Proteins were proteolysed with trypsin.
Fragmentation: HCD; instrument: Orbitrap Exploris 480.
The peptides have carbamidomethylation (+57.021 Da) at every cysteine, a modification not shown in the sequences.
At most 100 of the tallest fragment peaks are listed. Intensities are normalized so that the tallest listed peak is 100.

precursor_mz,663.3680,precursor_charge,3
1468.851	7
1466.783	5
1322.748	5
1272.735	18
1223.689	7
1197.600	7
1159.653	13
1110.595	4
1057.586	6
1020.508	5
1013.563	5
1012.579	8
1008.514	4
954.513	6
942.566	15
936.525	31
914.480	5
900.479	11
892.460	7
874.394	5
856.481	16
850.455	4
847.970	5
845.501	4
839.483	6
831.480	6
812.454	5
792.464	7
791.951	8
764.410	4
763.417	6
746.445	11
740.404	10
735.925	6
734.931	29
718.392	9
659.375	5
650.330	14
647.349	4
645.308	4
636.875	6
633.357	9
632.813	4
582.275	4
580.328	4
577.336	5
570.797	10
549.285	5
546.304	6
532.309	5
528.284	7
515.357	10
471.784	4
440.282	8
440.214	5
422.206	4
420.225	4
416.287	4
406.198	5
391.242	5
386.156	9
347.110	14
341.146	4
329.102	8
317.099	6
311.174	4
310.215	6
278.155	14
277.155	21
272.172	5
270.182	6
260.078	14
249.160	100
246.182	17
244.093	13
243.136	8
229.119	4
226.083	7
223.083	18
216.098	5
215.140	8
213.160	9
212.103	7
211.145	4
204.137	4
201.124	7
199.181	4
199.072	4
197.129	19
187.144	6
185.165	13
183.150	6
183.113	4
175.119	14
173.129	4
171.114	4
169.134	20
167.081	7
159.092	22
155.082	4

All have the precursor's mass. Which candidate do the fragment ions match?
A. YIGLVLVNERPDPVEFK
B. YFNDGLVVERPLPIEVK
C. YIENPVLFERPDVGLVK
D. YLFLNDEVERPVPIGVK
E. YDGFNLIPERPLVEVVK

C, peptide YIENPVLFERPDVGLVK. Match counts for b and y ions: 4 for A, 2 for B, 14 for C, 4 for D and 2 for E.

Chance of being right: 99%
What each peak is: 246.182 is y2, 249.160 is a2, 270.182 is VGL internal, 277.155 is b2, 310.215 is PVL internal, 311.174 is NPV internal, 341.146 is ENP internal, 406.198 is b3, 416.287 is y4, 440.214 is ENPV internal, 515.357 is y5, 546.304 is LFER internal, 580.328 is y10^2, 636.875 is y11^2, 734.931 is y13^2, 791.951 is y14^2, 847.970 is y15-NH3^2, 856.481 is y15^2, 1012.579 is y9, 1159.653 is y10, 1272.735 is y11, 1468.851 is y13